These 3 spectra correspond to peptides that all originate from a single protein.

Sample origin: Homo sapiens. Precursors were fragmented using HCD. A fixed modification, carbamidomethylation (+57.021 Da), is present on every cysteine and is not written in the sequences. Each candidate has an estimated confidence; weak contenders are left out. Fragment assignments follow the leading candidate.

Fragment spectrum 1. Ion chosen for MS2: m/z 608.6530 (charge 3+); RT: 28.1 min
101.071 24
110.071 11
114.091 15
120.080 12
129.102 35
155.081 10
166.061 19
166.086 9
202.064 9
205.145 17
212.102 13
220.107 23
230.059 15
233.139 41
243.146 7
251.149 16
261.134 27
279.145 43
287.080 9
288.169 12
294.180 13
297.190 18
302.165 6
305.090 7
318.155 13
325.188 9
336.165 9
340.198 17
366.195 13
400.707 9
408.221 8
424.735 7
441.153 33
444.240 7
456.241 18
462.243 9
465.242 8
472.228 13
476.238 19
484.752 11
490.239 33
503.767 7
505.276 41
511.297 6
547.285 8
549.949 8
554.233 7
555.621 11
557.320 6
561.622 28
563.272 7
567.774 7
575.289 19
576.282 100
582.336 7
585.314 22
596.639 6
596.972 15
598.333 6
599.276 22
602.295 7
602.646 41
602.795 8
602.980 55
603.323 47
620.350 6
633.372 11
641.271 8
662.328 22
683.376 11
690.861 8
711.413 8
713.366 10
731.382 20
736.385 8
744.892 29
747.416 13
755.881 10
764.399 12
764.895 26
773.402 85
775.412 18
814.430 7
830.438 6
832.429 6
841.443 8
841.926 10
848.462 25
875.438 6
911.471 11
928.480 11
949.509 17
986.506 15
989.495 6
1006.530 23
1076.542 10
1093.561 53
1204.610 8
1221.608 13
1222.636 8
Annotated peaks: 101.071 is imm(Q), 110.071 is imm(H), 114.091 is a1, 120.080 is imm(F), 155.081 is int(GP), 166.086 is y1, 212.102 is int(PN), 243.146 is int(NK), 251.149 is a2, 261.134 is b2-H2O, 279.145 is b2, 294.180 is y2, 302.165 is b6(2+), 318.155 is b3-H2O, 325.188 is int(GPGI), 336.165 is b3, 340.198 is int(NKP), 366.195 is b7(2+), 400.707 is b8-H2O(2+), 408.221 is y3, 424.735 is y7(2+), 462.243 is a5, 472.228 is b5-H2O, 490.239 is b5, 503.767 is y9(2+), 505.276 is y4, 547.285 is y10(2+), 561.622 is y16(3+), 585.314 is b6-H2O, 602.646 is precursor-H2O(3+), 602.795 is y11-NH3(2+), 602.980 is precursor-NH3(3+), 603.323 is b6, 633.372 is y5, 713.366 is b7-H2O, 731.382 is b7, 736.385 is y14-NH3(2+), 744.892 is y14(2+), 747.416 is y6, 764.399 is y15-H2O(2+), 764.895 is y15-NH3(2+), 773.402 is y15(2+), 841.926 is y16(2+), 848.462 is y7, 875.438 is b9, 949.509 is y8, 989.495 is y9-NH3, 1006.530 is y9, 1076.542 is y10-NH3, 1093.561 is y10
Peptide: (+42.01)-VHGPGIQSGTTNKPNKF
Match confidence: 0.99

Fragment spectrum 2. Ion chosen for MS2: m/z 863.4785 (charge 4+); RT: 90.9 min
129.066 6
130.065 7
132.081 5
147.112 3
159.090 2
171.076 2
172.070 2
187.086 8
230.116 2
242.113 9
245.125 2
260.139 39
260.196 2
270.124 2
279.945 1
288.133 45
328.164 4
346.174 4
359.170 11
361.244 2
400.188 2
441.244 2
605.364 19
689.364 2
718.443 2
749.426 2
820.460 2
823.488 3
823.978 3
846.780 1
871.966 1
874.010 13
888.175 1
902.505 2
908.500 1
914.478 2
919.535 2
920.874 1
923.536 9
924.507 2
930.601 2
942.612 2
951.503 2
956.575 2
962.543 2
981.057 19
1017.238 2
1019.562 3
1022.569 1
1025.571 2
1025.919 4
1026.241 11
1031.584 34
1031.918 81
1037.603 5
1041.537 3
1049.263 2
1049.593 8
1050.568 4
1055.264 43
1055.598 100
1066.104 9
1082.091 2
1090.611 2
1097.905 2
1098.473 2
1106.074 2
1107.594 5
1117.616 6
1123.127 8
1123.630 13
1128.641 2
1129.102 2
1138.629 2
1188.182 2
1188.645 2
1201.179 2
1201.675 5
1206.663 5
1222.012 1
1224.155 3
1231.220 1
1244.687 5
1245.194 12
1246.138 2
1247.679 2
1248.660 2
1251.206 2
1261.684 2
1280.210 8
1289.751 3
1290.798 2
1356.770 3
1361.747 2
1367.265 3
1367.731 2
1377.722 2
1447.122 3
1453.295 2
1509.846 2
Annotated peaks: 147.112 is y1, 159.090 is imm(W), 172.070 is int(NG), 260.139 is a2, 260.196 is y2, 270.124 is b2-H2O, 288.133 is b2, 328.164 is int(GVNG), 346.174 is int(PFT), 359.170 is b3, 361.244 is y3, 605.364 is y5, 689.364 is b13(2+), 718.443 is y6, 823.488 is y14(2+), 874.010 is y15(2+), 923.536 is y16(2+), 930.601 is y8, 951.503 is b8, 981.057 is y17(2+), 1022.569 is a9, 1031.584 is y28(3+), 1031.918 is y28(3+) iso1, 1037.603 is y18(2+), 1050.568 is b9, 1055.264 is y29(3+), 1055.598 is y29(3+) iso1, 1066.104 is y19(2+), 1107.594 is b10, 1123.127 is y20(2+), 1123.630 is y20(2+) iso1, 1188.645 is b11-H2O, 1201.179 is y22(2+), 1201.675 is y22(2+) iso1, 1206.663 is b11, 1289.751 is y11, 1377.722 is b13
Peptide: TWAPERPLVGVNGLDVTSLRPFDLVIPFTIK
Match confidence: 0.90

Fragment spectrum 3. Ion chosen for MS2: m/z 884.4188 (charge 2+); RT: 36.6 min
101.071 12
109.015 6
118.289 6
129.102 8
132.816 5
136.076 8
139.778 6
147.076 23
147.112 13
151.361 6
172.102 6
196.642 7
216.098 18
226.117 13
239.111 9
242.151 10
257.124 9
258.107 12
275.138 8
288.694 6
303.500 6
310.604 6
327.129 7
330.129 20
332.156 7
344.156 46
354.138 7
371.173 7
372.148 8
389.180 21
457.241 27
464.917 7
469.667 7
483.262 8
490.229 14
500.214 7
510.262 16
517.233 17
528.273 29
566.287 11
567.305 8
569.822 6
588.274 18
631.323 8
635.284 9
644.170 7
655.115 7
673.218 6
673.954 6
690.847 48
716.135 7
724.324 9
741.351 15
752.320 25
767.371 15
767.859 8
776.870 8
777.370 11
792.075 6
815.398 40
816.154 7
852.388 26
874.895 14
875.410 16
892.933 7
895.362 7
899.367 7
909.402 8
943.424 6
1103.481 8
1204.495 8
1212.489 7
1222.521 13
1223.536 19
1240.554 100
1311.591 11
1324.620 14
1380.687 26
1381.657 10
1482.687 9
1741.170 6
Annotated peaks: 101.071 is imm(Q), 136.076 is imm(Y), 147.076 is y1, 216.098 is b2, 226.117 is int(PQ), 242.151 is int(QL), 257.124 is y2-H2O, 258.107 is y2-NH3, 275.138 is y2, 327.129 is b3-NH3, 332.156 is y3, 344.156 is b3, 372.148 is y4-NH3, 389.180 is y4, 457.241 is b4, 490.229 is int(PQYT), 500.214 is y5-NH3, 510.262 is b5-H2O, 517.233 is y5, 528.273 is b5, 588.274 is y6, 852.388 is y8, 875.410 is precursor-H2O(2+), 1223.536 is y11-NH3, 1240.554 is y11, 1311.591 is y12
Peptide: SQQLAPQYTYAQGGQQ
Match confidence: 0.99

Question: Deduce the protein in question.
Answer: Filamin-A (FLNA, P21333).